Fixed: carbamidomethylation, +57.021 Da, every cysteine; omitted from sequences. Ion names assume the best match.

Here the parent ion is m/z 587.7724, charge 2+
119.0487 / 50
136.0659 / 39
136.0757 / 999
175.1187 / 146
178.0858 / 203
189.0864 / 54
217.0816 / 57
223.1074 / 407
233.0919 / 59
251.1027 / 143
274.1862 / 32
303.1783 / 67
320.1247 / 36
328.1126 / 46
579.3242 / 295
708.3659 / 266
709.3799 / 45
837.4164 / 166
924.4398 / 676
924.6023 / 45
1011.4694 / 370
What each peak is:
175.1187 → y1
303.1783 → y2
579.3242 → y4
708.3659 → y5
837.4164 → y6
924.4398 → y7
1011.4694 → y8
251.1027 → b2
233.0919 → b2-H2O
320.1247 → b3-H2O
223.1074 → a2
189.0864 → internal SE-CO
217.0816 → internal SE
136.0757 → Imm-Y
Proposed peptides:
1) YSSEEYLQR, 99%
Mods: none
Theoretical neutral mass: 1173.5302 Da
Mass error: +0.0 ppm
Bonds covered: 7 of 8
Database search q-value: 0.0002

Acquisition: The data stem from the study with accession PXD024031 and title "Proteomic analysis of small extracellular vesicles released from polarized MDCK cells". Species: Canis lupus familiaris. Experimental condition: strain: MDCK; material: small extracellular vesicles (100,000 g pellet) from conditioned medium; medium: culture medium without fetal bovine serum. For digestion, trypsin was used. The mass spectrometer was Q Exactive.